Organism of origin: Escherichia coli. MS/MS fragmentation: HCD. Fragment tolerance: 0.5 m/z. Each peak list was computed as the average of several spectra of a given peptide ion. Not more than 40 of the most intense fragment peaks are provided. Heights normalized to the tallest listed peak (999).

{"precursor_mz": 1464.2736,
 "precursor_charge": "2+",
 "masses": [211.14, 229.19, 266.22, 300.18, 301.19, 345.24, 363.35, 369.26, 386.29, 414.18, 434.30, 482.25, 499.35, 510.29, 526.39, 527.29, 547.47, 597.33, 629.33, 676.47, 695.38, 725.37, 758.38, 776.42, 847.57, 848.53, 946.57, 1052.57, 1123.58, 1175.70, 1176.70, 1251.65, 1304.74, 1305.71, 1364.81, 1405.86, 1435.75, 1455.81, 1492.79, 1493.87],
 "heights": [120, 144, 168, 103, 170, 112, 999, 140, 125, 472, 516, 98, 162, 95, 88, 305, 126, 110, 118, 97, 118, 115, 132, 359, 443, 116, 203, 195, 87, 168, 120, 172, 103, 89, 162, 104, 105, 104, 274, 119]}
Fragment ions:
266.22,y2
363.35,y3
434.30,y4
547.47,y5
676.47,y6
847.57,y8
946.57,y9
1175.70,y11
1304.74,y12
1405.86,y13
1492.79,y14
229.19,b2
300.18,b3
414.18,b4
776.42,b7
1052.57,b9
1123.58,b10
1251.65,b11
1364.81,b12
1435.75,b13
345.24,y3-H2O
211.14,b2-H2O
758.38,b7-H2O
386.29,a4
848.53,y8+i
1176.70,y11+i
1305.71,y12+i
1493.87,y14+i
First choice: LDANL[Label:13C(6)]KDFEAQLASTETQVGNELAPL[Label:13C(6)]K - 99%
Modifications: a heavy SILAC label on L5 and a heavy SILAC label on L26
Chemical formula: C115[13C]12H207N33O45
Protein match: High-affinity zinc uptake system protein ZnuA (znuA, P39172)
Stretches of unproven order: L1-D2, L5-D7, F8-E9, T17-Q18, G20-N21, L26-K27